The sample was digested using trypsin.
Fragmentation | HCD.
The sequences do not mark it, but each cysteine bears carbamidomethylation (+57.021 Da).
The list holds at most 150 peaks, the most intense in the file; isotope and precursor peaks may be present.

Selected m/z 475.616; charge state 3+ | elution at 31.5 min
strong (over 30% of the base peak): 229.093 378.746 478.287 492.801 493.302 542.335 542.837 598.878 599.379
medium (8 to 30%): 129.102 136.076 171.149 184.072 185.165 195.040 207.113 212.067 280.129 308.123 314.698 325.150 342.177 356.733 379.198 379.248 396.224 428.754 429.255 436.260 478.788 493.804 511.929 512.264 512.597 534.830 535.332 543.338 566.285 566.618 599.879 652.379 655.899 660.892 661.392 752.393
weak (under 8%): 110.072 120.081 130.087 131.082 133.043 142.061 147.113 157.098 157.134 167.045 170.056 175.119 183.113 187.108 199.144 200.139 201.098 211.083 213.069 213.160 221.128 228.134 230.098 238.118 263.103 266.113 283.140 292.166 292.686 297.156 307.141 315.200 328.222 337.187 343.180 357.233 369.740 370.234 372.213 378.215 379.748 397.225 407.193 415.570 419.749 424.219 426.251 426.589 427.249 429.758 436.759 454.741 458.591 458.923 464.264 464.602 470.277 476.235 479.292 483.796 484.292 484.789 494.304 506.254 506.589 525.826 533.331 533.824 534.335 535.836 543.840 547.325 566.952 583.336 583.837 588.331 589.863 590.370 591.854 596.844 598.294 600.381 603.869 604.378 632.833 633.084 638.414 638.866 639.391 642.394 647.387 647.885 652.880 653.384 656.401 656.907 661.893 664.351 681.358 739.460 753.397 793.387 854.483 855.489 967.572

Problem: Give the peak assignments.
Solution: y1+ (147.113); y5++ (328.222); y6++ (378.746); y7++ (436.260); y8++ (492.801); y9++ (542.335); y10++ (598.878); y11++ (655.899); b2+ (229.093); b3+ (342.177); y1-H2O+ (129.102); y1-NH3+ (130.087); y5-NH3+ (638.414); y6-NH3+ (739.460); y6-H2O++ (369.740); y6-NH3++ (370.234); y7-NH3+ (854.483); y8-NH3+ (967.572); y8-H2O++ (483.796); y8-NH3++ (484.292); y9-H2O++ (533.331); y9-NH3++ (533.824); y10-NH3++ (590.370); y11-NH3++ (647.387); b2-H2O+ (211.083); b2-NH3+ (212.067); b3-NH3+ (325.150); b4-NH3+ (424.219); b7-H2O+ (752.393); a2+ (201.098); int(LV-CO) (185.165); int(NL-CO) (200.139); int(LV) (213.160); int(NL) (228.134); b2-NH3+ 13C (213.069); b2+ 13C (230.098); b3+ 13C (343.180); y6++ 13C (379.248); y6++ 13C2 (379.748); y7++ 13C (436.759); y8++ 13C (493.302); y8++ 13C2 (493.804); y8++ 13C3 (494.304); y9++ 13C (542.837); y9++ 13C2 (543.338); y9++ 13C3 (543.840); y10++ 13C (599.379); y10++ 13C2 (599.879); y10++ 13C3 (600.381); y11-NH3++ 13C (647.885); y11++ 13C (656.401); y11++ 13C2 (656.907); b7-H2O+ 13C (753.397); y7-NH3+ 13C (855.489)

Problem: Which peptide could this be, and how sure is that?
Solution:
  NNLVIDTPRVRK | 0.99

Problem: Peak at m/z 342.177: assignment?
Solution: m/z 342.177: b3+, the first 3 residues (NNL), charge 1+.

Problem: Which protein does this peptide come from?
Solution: Chromodomain-helicase-DNA-binding protein 7 (CHD7, Q9P2D1), residues 1549 to 1560 (other genes whose proteins hold it: 1).